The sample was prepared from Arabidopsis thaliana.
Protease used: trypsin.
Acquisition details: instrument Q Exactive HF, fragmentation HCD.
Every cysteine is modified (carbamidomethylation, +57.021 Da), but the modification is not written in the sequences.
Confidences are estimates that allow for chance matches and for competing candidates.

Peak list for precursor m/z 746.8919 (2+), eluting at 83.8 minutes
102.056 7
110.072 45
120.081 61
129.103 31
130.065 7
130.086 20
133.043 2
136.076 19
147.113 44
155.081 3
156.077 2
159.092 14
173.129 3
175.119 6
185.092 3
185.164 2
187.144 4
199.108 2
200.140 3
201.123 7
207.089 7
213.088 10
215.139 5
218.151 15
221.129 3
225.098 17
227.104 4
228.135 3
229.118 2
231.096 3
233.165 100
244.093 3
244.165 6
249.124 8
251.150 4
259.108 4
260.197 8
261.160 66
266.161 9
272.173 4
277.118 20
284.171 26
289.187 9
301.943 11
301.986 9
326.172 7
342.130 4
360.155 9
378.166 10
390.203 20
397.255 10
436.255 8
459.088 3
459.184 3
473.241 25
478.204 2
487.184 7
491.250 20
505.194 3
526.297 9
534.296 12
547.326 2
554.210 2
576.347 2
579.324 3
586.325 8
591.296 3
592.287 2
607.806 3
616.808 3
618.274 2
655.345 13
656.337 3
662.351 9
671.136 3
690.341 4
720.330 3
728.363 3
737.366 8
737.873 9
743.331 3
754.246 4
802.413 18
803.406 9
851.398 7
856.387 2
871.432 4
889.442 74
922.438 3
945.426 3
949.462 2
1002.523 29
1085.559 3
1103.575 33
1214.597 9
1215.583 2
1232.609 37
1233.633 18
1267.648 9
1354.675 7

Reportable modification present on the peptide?
No, none to report.

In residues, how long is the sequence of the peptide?
The peptide has 12 residues.

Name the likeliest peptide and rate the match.
LFETISFEELHK
Assignment confidence: 0.99

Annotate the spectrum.
233.165 a2, 889.442 y7, 261.160 b2, 120.081 immonium F, 110.072 immonium H, 147.113 y1, 1232.609 y10, 1103.575 y9, 129.103 y1-H2O, 1002.523 y8, 284.171 y2, 473.241 b4-H2O, 277.118 internal-FE, 390.203 b3, 130.086 y1-NH3, 491.250 b4, 802.413 y6, 655.345 y5, 213.088 internal-ET-H2O, 378.166 internal-FET, 397.255 y3, 526.297 y4, 737.873 precursor-H2O²⁺, 1214.597 y10-H2O, 360.155 internal-FET-H2O, 266.161 y2-H2O, 249.124 internal-FE-CO, 586.325 b5-H2O, 102.056 immonium E, 201.123 internal-IS, 215.139 internal-TI, 871.432 y7-H2O, 259.108 internal-FE-H2O, 251.150 internal-LH, 690.341 y11²⁺, 187.144 internal-TI-CO, 231.096 internal-ET, 173.129 internal-IS-CO, 616.808 y10²⁺, 1085.559 y9-H2O, 607.806 y10-H2O²⁺, 949.462 b8-H2O, 1215.583 y10-NH3